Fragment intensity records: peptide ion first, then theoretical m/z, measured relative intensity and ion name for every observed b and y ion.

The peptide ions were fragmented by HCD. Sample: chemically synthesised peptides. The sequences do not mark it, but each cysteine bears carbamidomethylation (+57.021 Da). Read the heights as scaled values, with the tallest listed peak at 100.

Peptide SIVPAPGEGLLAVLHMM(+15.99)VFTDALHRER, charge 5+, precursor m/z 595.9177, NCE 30
175.119 12 y1
201.123 100 b2
300.192 31 b3
391.225 33 y6^2
397.245 5 b4
468.282 10 b5
499.262 2 y8^2
553.601 27 y13^3
572.797 7 y9^2
591.296 24 y14^3
622.331 24 y10^2
624.319 39 y15^3
647.998 83 y16^3
685.692 84 y17^3
695.848 14 y11^2
723.387 10 y18^3
742.394 28 y19^3
761.369 26 y12^2
781.443 8 y6
785.408 7 y20^3
804.416 19 y21^3
808.420 22 b9
829.898 33 y13^2
836.767 36 y22^3
860.446 7 y23^3
886.440 23 y14^2
921.504 9 b10
935.974 11 y15^2
971.493 15 y16^2
1028.035 8 y17^2

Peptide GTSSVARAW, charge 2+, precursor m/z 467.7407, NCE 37
159.076 20 b2
205.097 9 y1
276.134 8 y2
301.674 2 y5^2
432.235 12 y3
503.272 100 y4
602.341 55 y5
659.347 6 b7
689.373 49 y6
776.405 60 y7

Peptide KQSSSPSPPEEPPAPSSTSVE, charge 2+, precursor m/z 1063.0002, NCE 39
148.060 21 y1
247.129 27 y2
257.161 13 b2
334.161 6 y3
344.193 15 b3
431.225 9 b4
518.257 26 b5
522.241 6 y5
609.273 5 y6
615.310 12 b6
626.296 5 b12^2
674.823 5 b13^2
702.342 55 b7
706.325 67 y7
710.341 6 b14^2
777.362 7 y8
799.394 14 b8
874.415 15 y9
896.423 5 b18^2
896.447 5 b9
971.468 100 y10
989.474 5 b20^2
1025.490 15 b10
1154.532 42 b11
1251.585 4 b12
1419.675 8 b14

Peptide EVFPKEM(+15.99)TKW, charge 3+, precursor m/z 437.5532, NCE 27
205.097 8 y1
229.118 3 b2
333.192 1 y2
419.710 10 y6^2
434.240 1 y3
468.236 100 y7^2
541.771 33 y8^2
553.781 1 b9^2
581.275 1 y4
591.305 1 y9^2
710.318 5 y5
838.413 4 y6
935.466 2 y7

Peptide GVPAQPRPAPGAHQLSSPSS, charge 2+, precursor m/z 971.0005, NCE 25
157.097 2 b2
290.135 17 y3
377.167 8 y4
453.246 6 b5
577.283 6 y6
618.833 5 b13^2
682.863 27 b14^2
696.355 2 y14^2
705.341 6 y7
706.399 4 b7
739.405 49 b15^2
744.881 7 y15^2
782.921 22 b16^2
808.911 17 y16^2
826.437 42 b17^2
842.400 9 y8
874.489 14 b9
874.963 4 b18^2
892.956 100 y18^2
918.479 11 b19^2
970.459 37 y10
1028.564 2 b11
1067.512 10 y11
1099.601 8 b12
1235.601 4 y13
1236.660 15 b13
1364.718 9 b14
1477.802 5 b15
1488.755 14 y15
1564.834 3 b16
1651.866 5 b17

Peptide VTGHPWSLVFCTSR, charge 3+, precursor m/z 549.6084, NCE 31
175.119 8 y1
201.123 5 b2
262.118 2 y4^2
262.151 2 y2
335.652 12 y5^2
363.199 21 y3
383.188 2 b7^2
395.204 9 b4
439.730 5 b8^2
523.229 46 y4
626.811 4 y10^2
670.298 100 y5
678.336 5 b6
695.340 1 y11^2
723.851 1 y12^2
765.368 15 b7
769.366 23 y6
774.375 9 y13^2
878.452 38 b8
882.450 2 y7
969.482 6 y8
977.520 18 b9
1252.614 11 y10

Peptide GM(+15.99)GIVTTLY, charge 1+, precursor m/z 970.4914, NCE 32
182.081 5 y1
205.064 64 b2
262.086 100 b3
295.165 28 y2
375.170 74 b4
396.213 5 y3
474.238 38 b5
575.286 16 b6
676.333 16 b7
789.417 8 b8

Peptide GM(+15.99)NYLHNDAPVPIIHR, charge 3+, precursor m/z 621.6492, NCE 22
175.119 1 y1
205.064 1 b2
312.178 1 y2
318.203 58 y5^2
416.264 17 y7^2
425.262 6 y3
451.782 17 y8^2
481.195 5 b8^2
516.714 13 b9^2
538.346 4 y4
565.240 36 b10^2
614.774 25 b11^2
634.847 4 y11^2
635.399 100 y5
663.301 3 b12^2
691.389 3 y12^2
734.467 6 y6
772.920 2 y13^2
829.942 7 y14^2
831.520 19 y7
846.356 1 b7
961.383 10 b8
1032.420 28 b9
1228.542 19 b11

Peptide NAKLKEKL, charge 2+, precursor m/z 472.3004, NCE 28
132.102 27 y1
186.087 25 b2
260.197 25 y2
314.182 7 b3
379.760 33 y6^2
389.239 14 y3
406.753 100 b7^2
415.279 35 y7^2
427.266 21 b4
517.334 24 y4
555.361 6 b5
630.419 67 y5
684.404 17 b6
758.513 56 y6
829.551 8 y7

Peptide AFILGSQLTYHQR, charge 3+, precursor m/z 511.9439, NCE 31
175.119 27 y1
219.113 84 b2
303.178 10 y2
332.197 27 b3
440.236 26 y3
473.249 9 y7^2
516.765 20 y8^2
545.275 92 y9^2
601.817 100 y10^2
603.300 25 y4
658.359 42 y11^2
704.347 45 y5
817.432 24 y6
1089.544 14 y9